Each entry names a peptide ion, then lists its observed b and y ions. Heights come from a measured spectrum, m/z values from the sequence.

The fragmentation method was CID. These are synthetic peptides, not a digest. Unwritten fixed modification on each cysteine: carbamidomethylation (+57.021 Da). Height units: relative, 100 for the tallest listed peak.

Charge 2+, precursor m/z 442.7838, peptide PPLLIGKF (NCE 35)
[166.086,57%] y1
[195.113,6%] b2
[232.647,3%] y4++
[289.189,1%] y5++
[294.181,7%] y2
[308.197,10%] b3
[345.731,11%] y6++
[351.203,28%] y3
[360.244,27%] b7++
[394.257,79%] y7++
[421.281,44%] b4
[464.287,14%] y4
[534.365,64%] b5
[577.371,14%] y5
[591.386,43%] b6
[690.455,14%] y6
[719.481,100%] b7
[787.508,39%] y7

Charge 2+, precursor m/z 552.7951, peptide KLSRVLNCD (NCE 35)
[242.186,6%] b2
[294.075,43%] y2
[329.218,1%] b3
[349.240,2%] b6++
[388.690,4%] y6++
[406.261,11%] b7++
[408.118,38%] y3
[432.206,5%] y7++
[485.319,23%] b4
[486.276,78%] b8++
[488.748,6%] y8++
[521.202,15%] y4
[584.388,17%] b5
[620.271,7%] y5
[697.472,76%] b6
[776.372,10%] y6
[811.515,55%] b7
[863.404,100%] y7
[976.488,94%] y8

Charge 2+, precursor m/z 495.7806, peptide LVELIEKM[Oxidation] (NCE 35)
[166.053,41%] y1
[213.160,48%] b2
[268.641,4%] y4++
[294.148,19%] y2
[342.202,30%] b3
[389.704,7%] y6++
[413.258,33%] b7++
[423.191,52%] y3
[439.239,30%] y7++
[455.286,52%] b4
[536.275,48%] y4
[568.370,22%] b5
[649.359,44%] y5
[697.413,15%] b6
[778.401,100%] y6
[825.508,78%] b7
[877.470,4%] y7